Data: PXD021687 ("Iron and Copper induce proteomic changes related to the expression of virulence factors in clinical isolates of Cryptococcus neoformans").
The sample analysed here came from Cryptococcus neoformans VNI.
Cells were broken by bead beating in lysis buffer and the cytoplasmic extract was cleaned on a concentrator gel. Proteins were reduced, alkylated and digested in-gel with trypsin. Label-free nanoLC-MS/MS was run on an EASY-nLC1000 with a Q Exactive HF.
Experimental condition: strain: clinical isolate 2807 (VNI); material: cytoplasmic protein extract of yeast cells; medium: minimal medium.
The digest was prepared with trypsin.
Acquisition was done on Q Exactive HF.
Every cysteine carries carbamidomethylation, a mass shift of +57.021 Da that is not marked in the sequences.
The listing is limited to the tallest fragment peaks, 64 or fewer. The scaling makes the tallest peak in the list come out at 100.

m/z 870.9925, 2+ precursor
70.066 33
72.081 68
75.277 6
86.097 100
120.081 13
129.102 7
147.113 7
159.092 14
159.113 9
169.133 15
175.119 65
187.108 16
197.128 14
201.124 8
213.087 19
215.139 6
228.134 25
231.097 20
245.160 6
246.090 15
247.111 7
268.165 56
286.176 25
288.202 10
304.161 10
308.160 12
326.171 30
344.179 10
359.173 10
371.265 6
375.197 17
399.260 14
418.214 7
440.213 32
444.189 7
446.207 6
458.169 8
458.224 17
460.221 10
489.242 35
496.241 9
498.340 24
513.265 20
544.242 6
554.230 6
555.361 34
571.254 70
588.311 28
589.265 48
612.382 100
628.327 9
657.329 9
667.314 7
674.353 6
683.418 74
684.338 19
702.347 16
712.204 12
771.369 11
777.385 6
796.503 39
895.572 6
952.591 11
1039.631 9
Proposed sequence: ETINMLSGVIAGGPLIR (good)
Precursor error: +5.8 ppm; Explained intensity: 74%; Backbone bonds with an ion: 14 of 16; Protein match: Esterase/lipase (CNAG_00648, J9VEL1); Position in protein: 158-174; Measured neutral mass: 1739.970 Da; Residues the ladder does not order: E1-T2, P14-L15
Ion assignments: 175.12 -> y1 +R; 288.20 -> y2 +I; 498.34 -> y4 +PL; 555.36 -> y5 +G; 612.38 -> y6 +G; 683.42 -> y7 +A; 796.50 -> y8 +I; 895.57 -> y9 +V; 952.59 -> y10 +G; 1039.63 -> y11 +S; 231.10 -> b2 +ET; 344.18 -> b3 +I; 458.22 -> b4 +N; 589.27 -> b5 +M; 702.35 -> b6 +L; 213.09 -> b2-18; 326.17 -> b3-18; 440.21 -> b4-18; 571.25 -> b5-18; 684.34 -> b6-18; 771.37 -> b7-18; 674.35 -> a6; 197.13 -> int TI-18; 201.12 -> int LS; 215.14 -> int TI; 228.13 -> int IN; 246.09 -> int NM; 268.17 -> int GPL; 359.17 -> int INM; 446.21 -> int NMLS; 460.22 -> int TINM; 70.07 -> immonium P; 72.08 -> immonium V; 86.10 -> immonium L/I
Another precursor seems to contribute: VSVLNDALNNIVNAER (2+, m/z 870.97): 187.11 -> b2; 286.18 -> b3; 304.16 -> y2; 375.20 -> y3; 399.26 -> b4; 489.24 -> y4; 588.31 -> y5; 628.33 -> b6